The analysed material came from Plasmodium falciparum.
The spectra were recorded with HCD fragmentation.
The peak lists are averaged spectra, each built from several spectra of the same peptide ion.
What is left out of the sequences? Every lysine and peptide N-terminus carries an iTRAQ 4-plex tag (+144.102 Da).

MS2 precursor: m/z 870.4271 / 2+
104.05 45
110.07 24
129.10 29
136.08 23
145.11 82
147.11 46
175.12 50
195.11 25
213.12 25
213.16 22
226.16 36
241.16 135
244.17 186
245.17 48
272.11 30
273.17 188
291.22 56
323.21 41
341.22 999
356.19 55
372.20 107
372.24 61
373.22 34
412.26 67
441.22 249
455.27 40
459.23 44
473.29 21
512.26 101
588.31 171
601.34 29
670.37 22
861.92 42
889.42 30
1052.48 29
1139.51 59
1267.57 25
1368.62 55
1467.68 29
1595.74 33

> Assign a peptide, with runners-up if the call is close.
QVTQSYWDTNPTR
Estimated confidence: very high, 99%
Lower-ranked matches: none found

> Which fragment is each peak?
| m/z | ion |
|---|---|
| 175.12 | y1 |
| 373.22 | y3 |
| 588.31 | y5 |
| 889.42 | y7 |
| 1052.48 | y8 |
| 1139.51 | y9 |
| 1267.57 | y10 |
| 1368.62 | y11 |
| 1467.68 | y12 |
| 273.17 | b1 |
| 372.24 | b2 |
| 473.29 | b3 |
| 601.34 | b4 |
| 356.19 | y3-NH3 |
| 455.27 | b3-H2O |
| 670.37 | b5-H2O |
| 245.17 | a1 |
| 861.92 | precursor-NH3++ |
| 136.08 | imm(Y) |
| 145.11 | tag ion |

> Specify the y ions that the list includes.
y1, y3, y5, y7, y8, y9, y10, y11 and y12.